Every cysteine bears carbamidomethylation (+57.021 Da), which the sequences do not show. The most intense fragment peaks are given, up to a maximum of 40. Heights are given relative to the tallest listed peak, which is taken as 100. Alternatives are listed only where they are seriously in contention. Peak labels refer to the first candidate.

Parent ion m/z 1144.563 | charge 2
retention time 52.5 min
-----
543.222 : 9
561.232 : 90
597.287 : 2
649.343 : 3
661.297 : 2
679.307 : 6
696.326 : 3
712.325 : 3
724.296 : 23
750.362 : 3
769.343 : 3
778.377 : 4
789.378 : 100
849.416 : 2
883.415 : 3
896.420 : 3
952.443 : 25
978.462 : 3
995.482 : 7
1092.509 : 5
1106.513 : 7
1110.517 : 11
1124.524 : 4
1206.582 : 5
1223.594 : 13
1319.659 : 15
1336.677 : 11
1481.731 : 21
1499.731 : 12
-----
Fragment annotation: 789.378 [y8]; 952.443 [y9 +Y]; 995.482 [b11]; 1110.517 [b12 +D]; 1223.594 [b13 +L]; 1336.677 [b14 +L]; 1499.731 [b15 +Y]; 778.377 [b9-NH3]; 849.416 [b10-NH3]; 978.462 [b11-NH3]; 1092.509 [b12-H2O]; 1319.659 [b14-NH3]; 1481.731 [b15-H2O]; 561.232 [internal PGGSFD]; 597.287 [internal PLGEAE]
Best candidate: VAGNGPLGEAEDLLYPGGSFDPL (prob. 60%)
Observed mass: 2287.111 Da

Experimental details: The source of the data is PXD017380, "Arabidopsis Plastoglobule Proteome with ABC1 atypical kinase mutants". Source organism: Arabidopsis thaliana. Proteolysis: trypsin. Instrument of acquisition: Q Exactive.